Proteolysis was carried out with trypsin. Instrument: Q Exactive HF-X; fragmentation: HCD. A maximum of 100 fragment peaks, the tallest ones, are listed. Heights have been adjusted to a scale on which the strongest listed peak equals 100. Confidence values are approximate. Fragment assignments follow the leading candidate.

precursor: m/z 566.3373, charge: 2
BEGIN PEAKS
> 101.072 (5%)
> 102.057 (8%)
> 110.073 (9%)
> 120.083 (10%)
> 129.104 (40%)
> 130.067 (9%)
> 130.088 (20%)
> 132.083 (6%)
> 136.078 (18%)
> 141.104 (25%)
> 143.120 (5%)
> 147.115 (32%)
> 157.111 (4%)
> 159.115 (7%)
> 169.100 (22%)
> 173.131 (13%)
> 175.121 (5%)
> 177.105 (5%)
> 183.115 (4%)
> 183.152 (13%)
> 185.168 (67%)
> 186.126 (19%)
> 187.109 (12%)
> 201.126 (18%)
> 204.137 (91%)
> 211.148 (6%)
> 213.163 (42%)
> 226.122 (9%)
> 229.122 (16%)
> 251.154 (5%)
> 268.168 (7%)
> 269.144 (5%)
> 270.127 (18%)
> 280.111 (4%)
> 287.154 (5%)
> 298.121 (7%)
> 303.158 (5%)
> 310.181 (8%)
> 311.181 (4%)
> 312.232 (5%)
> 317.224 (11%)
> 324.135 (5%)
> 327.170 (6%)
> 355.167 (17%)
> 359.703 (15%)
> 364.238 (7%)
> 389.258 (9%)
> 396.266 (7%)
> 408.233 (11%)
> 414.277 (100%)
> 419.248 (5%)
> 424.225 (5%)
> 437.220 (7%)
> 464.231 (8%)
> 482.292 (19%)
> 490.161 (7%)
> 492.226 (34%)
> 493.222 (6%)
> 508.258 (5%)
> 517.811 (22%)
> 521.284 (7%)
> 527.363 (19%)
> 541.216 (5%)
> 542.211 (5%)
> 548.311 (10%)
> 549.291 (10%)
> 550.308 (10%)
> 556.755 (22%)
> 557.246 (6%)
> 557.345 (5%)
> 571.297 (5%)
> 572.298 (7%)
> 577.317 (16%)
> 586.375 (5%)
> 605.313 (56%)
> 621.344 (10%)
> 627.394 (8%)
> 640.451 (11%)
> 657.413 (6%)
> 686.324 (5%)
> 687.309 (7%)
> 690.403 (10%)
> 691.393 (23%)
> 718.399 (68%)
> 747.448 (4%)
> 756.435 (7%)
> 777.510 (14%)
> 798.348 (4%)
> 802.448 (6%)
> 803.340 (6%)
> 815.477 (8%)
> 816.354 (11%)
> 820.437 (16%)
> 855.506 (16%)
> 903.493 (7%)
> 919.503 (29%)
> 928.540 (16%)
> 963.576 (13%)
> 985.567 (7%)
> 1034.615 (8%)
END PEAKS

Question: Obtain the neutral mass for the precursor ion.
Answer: Neutral mass: 1130.660 Da; formula: (m/z − 1.00728) × 2.

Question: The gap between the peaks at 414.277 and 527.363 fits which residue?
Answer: Gap of 113.086 observed, consistent with residue mass 113.084 for leucine or isoleucine (L/I).

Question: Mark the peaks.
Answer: 147.115 y1 +K | 204.137 y2 +G | 317.224 y3 +I | 414.277 y4 +P | 527.363 y5 +I | 640.451 y6 +I | 777.510 y7 +H | 389.258 y7 2+ | 963.576 y9 +GE | 482.292 y9 2+ | 1034.615 y10 +A | 517.811 y10 2+ | 169.100 b2 +PA | 226.122 b3 +G | 355.167 b4 +E | 492.226 b5 +H | 605.313 b6 +I | 303.158 b6 2+ | 718.399 b7 +I | 359.703 b7 2+ | 408.233 b8 2+ +P | 928.540 b9 +I | 985.567 b10 +G | 129.104 y1-H2O | 130.088 y1-NH3 | 186.126 y2-H2O | 187.109 y2-NH3 | 396.266 y4-H2O | 141.104 a2 | 327.170 a4 | 464.231 a5 | 577.317 a6 | 690.403 a7 | 183.152 internal IP-CO | 211.148 internal IP | 251.154 internal HI | 268.168 internal PIG | 324.135 internal GEH | 364.238 internal HII | 437.220 internal GEHI | 102.057 imm(E) | 110.073 imm(H)

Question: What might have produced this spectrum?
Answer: PAGEHIIPIGK
Posterior probability: 99%

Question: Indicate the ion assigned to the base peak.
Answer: That's y4 at m/z 414.277, in other words the last 4 residues (PIGK), charge 1+.

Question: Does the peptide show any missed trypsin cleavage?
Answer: None present.

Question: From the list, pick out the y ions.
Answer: y1, y2, y3, y4, y5, y6, y7, y9 and y10.